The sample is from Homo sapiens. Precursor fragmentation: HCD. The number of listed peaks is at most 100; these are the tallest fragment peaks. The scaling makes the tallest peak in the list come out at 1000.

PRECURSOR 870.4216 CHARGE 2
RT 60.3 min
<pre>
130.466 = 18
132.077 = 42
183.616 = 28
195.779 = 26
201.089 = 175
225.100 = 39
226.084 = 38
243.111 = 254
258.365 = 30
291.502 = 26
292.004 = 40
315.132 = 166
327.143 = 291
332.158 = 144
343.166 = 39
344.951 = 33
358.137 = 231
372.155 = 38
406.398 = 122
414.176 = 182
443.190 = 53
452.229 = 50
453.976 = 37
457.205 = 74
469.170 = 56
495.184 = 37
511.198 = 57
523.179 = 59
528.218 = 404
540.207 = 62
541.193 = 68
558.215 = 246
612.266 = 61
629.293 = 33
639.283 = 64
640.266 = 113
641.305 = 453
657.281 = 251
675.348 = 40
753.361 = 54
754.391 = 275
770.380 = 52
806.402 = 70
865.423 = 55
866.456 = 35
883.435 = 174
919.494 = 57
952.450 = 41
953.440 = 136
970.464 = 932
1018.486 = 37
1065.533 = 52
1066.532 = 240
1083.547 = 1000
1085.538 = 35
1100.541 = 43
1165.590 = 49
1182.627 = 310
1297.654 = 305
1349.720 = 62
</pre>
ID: AENQDVISEILNSHGN
ID confidence: 0.99
Other contenders: none
Elemental formula: C71H114N22O29
Error: +9.4 ppm
Intensity explained: 85%
From protein: tRNA (cytosine(34)-C(5))-methyltransferase, mitochondrial (NSUN3, Q9H649)
Position in protein: 270-285
Precursor neutral mass: 1738.829 Da
Annotation:
* 201.09 = b2+
* 225.10 = internal-SH
* 243.11 = internal-NQ
* 315.13 = b3+
* 327.14 = y3+
* 343.17 = internal-QDV
* 358.14 = internal-NQD
* 372.16 = internal-ENQ
* 414.18 = y4+
* 443.19 = b4+
* 452.23 = internal-LNSH
* 457.21 = internal-NQDV
* 511.20 = y5-NH3+
* 528.22 = y5+
* 540.21 = b5-H2O+
* 541.19 = b5-NH3+
* 558.22 = b5+
* 629.29 = a6+
* 639.28 = b6-H2O+
* 640.27 = b6-NH3+
* 641.31 = y6+
* 657.28 = b6+
* 754.39 = y7+
* 770.38 = b7+
* 865.42 = y8-H2O+
* 883.44 = y8+
* 952.45 = y9-H2O+
* 953.44 = y9-NH3+
* 970.46 = y9+
* 1065.53 = y10-H2O+
* 1066.53 = y10-NH3+
* 1083.55 = y10+
* 1165.59 = y11-NH3+
* 1182.63 = y11+
* 1297.65 = y12+